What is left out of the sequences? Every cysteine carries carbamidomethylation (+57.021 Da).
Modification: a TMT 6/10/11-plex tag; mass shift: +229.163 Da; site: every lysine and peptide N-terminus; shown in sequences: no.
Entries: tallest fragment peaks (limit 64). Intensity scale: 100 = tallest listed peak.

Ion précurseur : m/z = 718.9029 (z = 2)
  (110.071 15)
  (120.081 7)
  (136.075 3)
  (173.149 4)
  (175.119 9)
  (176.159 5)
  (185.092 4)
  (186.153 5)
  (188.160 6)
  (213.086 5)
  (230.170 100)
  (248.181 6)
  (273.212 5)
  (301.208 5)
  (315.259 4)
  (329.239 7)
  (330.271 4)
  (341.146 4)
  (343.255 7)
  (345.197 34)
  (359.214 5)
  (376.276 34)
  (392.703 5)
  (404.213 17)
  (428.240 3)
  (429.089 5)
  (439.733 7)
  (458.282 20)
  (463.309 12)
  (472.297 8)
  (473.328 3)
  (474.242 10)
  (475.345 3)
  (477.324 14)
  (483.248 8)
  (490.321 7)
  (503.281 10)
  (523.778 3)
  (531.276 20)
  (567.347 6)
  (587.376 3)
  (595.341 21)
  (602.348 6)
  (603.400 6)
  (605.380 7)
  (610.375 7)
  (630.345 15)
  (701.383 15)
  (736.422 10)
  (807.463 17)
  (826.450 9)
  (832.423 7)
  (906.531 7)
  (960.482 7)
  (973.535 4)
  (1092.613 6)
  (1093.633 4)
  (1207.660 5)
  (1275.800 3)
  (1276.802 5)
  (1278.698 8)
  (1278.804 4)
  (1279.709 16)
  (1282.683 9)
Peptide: DWVAMQTK
Confidence in the match: 0.99
PTMs: only the fixed ones | Intensity explained: 49% | Backbone bonds with an ion: 7 of 7 | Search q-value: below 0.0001 | Neutral mass: 1435.791 Da
Interpreted peaks:
y1	376.276
y2	477.324
y3	605.380
y4	736.422
y5	807.463
y6	906.531
y7	1092.613
b1	345.197
b2	531.276
b3	630.345
b4	701.383
b5	832.423
b6	960.482
y3-H2O	587.376
a2	503.281
a3	602.348
whole tag	230.170

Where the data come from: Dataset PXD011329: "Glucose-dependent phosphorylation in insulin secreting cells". The sample was obtained from Rattus norvegicus. Digestion was done with trypsin. Instrument of acquisition: LTQ Orbitrap Elite.